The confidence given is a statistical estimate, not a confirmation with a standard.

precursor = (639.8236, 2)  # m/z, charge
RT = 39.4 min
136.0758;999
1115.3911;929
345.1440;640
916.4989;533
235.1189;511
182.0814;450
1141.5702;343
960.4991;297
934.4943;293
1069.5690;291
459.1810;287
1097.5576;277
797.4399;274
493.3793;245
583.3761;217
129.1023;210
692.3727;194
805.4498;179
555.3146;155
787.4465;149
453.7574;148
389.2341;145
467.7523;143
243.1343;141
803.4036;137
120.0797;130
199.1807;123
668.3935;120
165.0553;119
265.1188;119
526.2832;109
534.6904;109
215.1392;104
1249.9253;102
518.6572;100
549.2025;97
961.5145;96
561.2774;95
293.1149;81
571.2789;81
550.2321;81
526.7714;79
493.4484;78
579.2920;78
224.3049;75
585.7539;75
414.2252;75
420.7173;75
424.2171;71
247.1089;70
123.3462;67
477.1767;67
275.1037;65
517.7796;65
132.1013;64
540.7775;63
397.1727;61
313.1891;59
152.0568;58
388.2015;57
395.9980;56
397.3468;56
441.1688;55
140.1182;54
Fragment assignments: 182.0814 is y1 +Y | 345.1440 is y2 +Y | 1141.5702 is y9 | 235.1189 is b2 +HP | 579.2920 is b5 +SKE | 692.3727 is b6 +L | 805.4498 is b7 +L | 934.4943 is b8 +E | 467.7523 is b8++ | 1097.5576 is b9 +Y | 561.2774 is b5-H2O | 787.4465 is b7-H2O | 916.4989 is b8-H2O | 540.7775 is b9-NH3++ | 1069.5690 is a9 | 215.1392 is int EL-CO | 243.1343 is int EL | 265.1188 is int EY-CO | 275.1037 is int EY-H2O | 293.1149 is int EY | 313.1891 is int PSK | 555.3146 is int PSKEL | 668.3935 is int PSKELL | 136.0758 is imm. Y
Hits:
1. HPSKELLEYY	0.99
Modified residues: none | Molecular formula: C60H87N13O18 | Calculated mass: 1277.6292 Da | Mass error: +2.7 ppm | Bonds covered: 7 of 9 | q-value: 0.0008 | Protein match: Coiled-coil domain-containing protein 77 (CCDC77, Q9BR77) | Residues: 53-62 | Organism: Homo sapiens | Neutral mass: 1277.633 Da | Stretches of unproven order: S3-E5

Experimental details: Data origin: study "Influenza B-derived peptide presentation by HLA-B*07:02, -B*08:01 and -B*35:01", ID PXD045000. Species: Homo sapiens. Conditions of this sample: strain: C1R.B*35:01; material: B-lymphoblastoid cells; genotype: transfected with HLA-B*35:01; treatment: uninfected; extract: HLA class I peptides immunopurified with W6/32 antibody; fraction: pool 9. No protease digestion was performed before the peptides were measured. These spectra were measured on Q Exactive.